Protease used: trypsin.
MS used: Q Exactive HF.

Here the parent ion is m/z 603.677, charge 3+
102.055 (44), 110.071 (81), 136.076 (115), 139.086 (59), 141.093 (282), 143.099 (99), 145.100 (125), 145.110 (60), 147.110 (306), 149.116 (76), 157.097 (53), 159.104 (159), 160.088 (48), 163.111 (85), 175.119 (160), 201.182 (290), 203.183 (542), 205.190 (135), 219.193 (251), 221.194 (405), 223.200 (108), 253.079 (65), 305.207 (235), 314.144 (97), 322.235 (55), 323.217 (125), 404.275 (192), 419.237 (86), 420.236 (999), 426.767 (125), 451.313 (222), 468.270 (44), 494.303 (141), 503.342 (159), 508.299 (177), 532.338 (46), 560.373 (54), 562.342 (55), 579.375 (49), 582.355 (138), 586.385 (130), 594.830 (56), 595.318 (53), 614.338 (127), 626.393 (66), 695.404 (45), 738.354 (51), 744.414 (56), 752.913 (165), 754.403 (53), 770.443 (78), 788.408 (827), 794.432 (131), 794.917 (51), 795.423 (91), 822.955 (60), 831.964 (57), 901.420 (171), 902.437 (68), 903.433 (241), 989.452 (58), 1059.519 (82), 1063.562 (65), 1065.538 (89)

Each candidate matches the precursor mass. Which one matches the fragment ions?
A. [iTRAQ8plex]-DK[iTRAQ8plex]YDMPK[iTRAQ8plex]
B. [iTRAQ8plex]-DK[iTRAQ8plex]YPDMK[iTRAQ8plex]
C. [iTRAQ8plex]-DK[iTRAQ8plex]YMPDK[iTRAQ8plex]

Best fit: B

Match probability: 90%
Explained peaks: imm(Y) (136.076); whole tag (305.207); b1 (420.236); b2^2 (426.767); y1 (451.313); b3^2 (508.299); y2 (582.355); b5^2 (614.338); y6^2 (695.404); y4 (794.432)